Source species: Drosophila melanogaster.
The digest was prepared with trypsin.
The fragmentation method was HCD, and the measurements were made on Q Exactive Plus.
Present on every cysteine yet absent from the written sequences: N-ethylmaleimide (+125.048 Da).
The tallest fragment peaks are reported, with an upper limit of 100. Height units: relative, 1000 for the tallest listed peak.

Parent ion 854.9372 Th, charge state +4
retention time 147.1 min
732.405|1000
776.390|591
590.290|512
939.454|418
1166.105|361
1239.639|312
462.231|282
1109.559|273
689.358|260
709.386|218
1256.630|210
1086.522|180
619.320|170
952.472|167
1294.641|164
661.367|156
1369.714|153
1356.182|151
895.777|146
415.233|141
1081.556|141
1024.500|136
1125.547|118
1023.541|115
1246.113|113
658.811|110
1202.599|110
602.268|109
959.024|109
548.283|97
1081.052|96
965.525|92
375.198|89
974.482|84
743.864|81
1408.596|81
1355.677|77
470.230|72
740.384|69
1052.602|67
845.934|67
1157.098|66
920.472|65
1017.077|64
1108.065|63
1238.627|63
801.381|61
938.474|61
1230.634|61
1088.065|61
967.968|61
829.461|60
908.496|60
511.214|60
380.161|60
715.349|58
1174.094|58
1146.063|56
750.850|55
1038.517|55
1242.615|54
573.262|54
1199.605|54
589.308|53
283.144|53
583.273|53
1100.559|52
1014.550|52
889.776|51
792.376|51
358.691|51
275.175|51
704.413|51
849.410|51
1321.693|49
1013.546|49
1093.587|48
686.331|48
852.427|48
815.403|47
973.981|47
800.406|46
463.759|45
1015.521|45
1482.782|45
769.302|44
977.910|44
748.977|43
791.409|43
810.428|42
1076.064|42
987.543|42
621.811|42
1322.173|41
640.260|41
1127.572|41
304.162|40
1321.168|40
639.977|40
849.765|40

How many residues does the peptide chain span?
A total of 32 residues.

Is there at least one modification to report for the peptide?
Yes. On the peptide: deamidation on Q31.

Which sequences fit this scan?
LPEHALAPPSGGDEETPVHIIGLFYSVQSAQ(+0.98)R
Est. probability: 0.98

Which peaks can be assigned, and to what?
304.162 is y(2), 375.198 is y(3), 462.231 is y(4), 590.290 is y(5), 689.358 is y(6), 776.390 is y(7), 939.454 is y(8), 470.230 is y(8)++, 1086.522 is y(9), 1199.605 is y(10), 1256.630 is y(11), 1369.714 is y(12), 810.428 is y(14)++, 908.496 is y(16)++, 959.024 is y(17)++, 1023.541 is y(18)++, 1088.065 is y(19)++, 1174.094 is y(21)++, 1202.599 is y(22)++, 1246.113 is y(23)++, 1294.641 is y(24)++, 895.777 is y(25)+++, 548.283 is b(5), 661.367 is b(6), 732.405 is b(7), 829.461 is b(8), 415.233 is b(8)++, 463.759 is b(9)++, 1013.546 is b(10), 1242.615 is b(13), 621.811 is b(13)++, 686.331 is b(14)++, 750.850 is b(15)++, 801.381 is b(16)++, 967.968 is b(19)++, 1024.500 is b(20)++, 1081.052 is b(21)++, 1109.559 is b(22)++, 1166.105 is b(23)++, 1239.639 is b(24)++, 1321.168 is b(25)++, 1038.517 is b(30)+++, 573.262 is y(5)-NH3, 1238.627 is y(11)-H2O, 792.376 is b(16)-H2O++, 1100.559 is b(22)-H2O++, 1157.098 is b(23)-H2O++, 1230.634 is b(24)-H2O++, 1355.677 is b(26)-H2O++, 704.413 is a(7), 511.214 is int. PPSGGD, 619.320 is int. PEHALA, 1014.550 is b(10) iso1, 1081.556 is b(21)++ iso1, 1356.182 is b(26)-H2O++ iso1

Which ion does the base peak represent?
It is b(7) at m/z 732.405: the first 7 residues (LPEHALA), charge 1+.

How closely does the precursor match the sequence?
The m/z should be 854.9335 in theory, so the error is +4.3 ppm.